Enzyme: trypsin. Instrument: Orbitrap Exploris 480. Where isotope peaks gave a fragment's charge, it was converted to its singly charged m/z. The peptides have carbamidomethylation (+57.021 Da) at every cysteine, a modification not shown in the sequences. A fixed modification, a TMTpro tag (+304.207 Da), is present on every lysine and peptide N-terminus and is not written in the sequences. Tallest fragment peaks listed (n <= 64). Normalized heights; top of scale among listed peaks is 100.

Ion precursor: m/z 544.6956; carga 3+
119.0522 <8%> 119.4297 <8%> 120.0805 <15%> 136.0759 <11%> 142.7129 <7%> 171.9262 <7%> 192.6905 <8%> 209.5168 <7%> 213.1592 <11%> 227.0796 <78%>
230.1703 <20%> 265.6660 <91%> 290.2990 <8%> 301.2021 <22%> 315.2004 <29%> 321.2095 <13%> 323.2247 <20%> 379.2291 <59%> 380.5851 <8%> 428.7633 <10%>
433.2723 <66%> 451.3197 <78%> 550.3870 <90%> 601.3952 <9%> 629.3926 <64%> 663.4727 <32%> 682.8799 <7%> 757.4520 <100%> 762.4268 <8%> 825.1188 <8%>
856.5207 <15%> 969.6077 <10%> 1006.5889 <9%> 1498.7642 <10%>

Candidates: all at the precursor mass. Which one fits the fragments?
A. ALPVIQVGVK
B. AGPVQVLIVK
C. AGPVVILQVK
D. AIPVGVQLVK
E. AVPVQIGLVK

B, peptide AGPVQVLIVK. A count of matched b and y ions gives 2 for A, 8 for B, 4 for C, 4 for D and 4 for E.

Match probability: 99%
Annotated peaks: {"757.4520": "b5", "550.3870": "y2", "451.3197": "y1", "433.2723": "b2", "629.3926": "b4", "663.4727": "y3", "856.5207": "b6", "213.1592": "int(VL)", "969.6077": "b7", "601.3952": "a4"}